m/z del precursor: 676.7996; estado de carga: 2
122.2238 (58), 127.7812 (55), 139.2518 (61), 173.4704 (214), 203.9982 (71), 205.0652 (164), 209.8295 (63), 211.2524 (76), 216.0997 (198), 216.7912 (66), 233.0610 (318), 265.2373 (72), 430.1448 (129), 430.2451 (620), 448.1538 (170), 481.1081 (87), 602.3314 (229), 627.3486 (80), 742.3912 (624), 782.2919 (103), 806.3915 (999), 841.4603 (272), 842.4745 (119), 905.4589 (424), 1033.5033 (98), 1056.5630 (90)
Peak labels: 205.0652 -> a2, 216.0997 -> internal-SQ, 233.0610 -> b2, 430.1448 -> b4-18, 430.2451 -> y4, 448.1538 -> b4, 602.3314 -> y6, 742.3912 -> y8-64, 806.3915 -> y8, 841.4603 -> y9-64, 905.4589 -> y9
First choice: C[Carboxymethyl]ASQVGM[Oxidation]TAPGTR
Est. probability: 0.99
Error: -1.0 ppm | Protein's organism: Mus musculus | Observed mass: 1351.585 Da

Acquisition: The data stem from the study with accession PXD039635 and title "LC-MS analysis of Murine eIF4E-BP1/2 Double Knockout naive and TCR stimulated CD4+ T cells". The biological material was derived from Mus musculus. Conditions of this sample: material: CD4+ T cells. Proteolysis was carried out with trypsin. Instrument for these spectra: Orbitrap Fusion.